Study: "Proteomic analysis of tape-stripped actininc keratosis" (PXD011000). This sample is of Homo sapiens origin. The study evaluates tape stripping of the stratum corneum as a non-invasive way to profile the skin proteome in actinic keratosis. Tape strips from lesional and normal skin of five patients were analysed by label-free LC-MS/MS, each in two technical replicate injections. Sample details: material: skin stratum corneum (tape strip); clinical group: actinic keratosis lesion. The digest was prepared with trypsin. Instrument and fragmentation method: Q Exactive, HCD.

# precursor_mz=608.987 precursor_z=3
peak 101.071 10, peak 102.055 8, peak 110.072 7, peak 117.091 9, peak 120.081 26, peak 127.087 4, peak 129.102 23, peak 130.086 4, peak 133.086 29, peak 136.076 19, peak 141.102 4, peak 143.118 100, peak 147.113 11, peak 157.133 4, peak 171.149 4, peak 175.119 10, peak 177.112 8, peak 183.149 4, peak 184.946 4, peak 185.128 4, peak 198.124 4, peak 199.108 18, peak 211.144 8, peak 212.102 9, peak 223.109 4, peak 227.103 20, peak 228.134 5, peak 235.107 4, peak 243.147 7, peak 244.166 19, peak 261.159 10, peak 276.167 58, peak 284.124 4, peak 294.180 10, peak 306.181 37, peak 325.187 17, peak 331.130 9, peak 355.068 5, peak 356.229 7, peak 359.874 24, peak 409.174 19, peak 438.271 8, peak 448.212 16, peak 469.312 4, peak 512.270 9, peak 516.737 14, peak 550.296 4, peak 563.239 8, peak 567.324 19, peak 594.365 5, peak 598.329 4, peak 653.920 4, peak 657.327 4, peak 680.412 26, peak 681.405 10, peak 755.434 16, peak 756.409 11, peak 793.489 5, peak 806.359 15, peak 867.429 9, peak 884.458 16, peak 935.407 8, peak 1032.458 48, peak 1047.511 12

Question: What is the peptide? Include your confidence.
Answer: [+57.0215]-GKIPNLLPEGSVDGDTR (very likely, 85%)

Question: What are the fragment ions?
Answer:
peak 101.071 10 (?), peak 102.055 8 (E immonium), peak 110.072 7 (?), peak 117.091 9 (?), peak 120.081 26 (?), peak 127.087 4 (?), peak 129.102 23 (?), peak 130.086 4 (?), peak 133.086 29 (?), peak 136.076 19 (?), peak 141.102 4 (?), peak 143.118 100 (?), peak 147.113 11 (?), peak 157.133 4 (?), peak 171.149 4 (?), peak 175.119 10 (y1), peak 177.112 8 (?), peak 183.149 4 (?), peak 184.946 4 (?), peak 185.128 4 (?), peak 198.124 4 (?), peak 199.108 18 (?), peak 211.144 8 (?), peak 212.102 9 (?), peak 223.109 4 (?), peak 227.103 20 (?), peak 228.134 5 (?), peak 235.107 4 (?), peak 243.147 7 (b2), peak 244.166 19 (?), peak 261.159 10 (?), peak 276.167 58 (y2), peak 284.124 4 (int PEG), peak 294.180 10 (?), peak 306.181 37 (?), peak 325.187 17 (int IPN), peak 331.130 9 (?), peak 355.068 5 (?), peak 356.229 7 (b3), peak 359.874 24 (?), peak 409.174 19 (?), peak 438.271 8 (int IPNL), peak 448.212 16 (y4), peak 469.312 4 (?), peak 512.270 9 (?), peak 516.737 14 (y10^2), peak 550.296 4 (b5-NH3), peak 563.239 8 (y5), peak 567.324 19 (b5), peak 594.365 5 (?), peak 598.329 4 (?), peak 653.920 4 (?), peak 657.327 4 (?), peak 680.412 26 (b6), peak 681.405 10 (?), peak 755.434 16 (?), peak 756.409 11 (?), peak 793.489 5 (b7), peak 806.359 15 (y8), peak 867.429 9 (?), peak 884.458 16 (?), peak 935.407 8 (y9), peak 1032.458 48 (y10), peak 1047.511 12 (?)

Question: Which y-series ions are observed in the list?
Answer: y1, y2, y4, y5, y8, y9 and y10.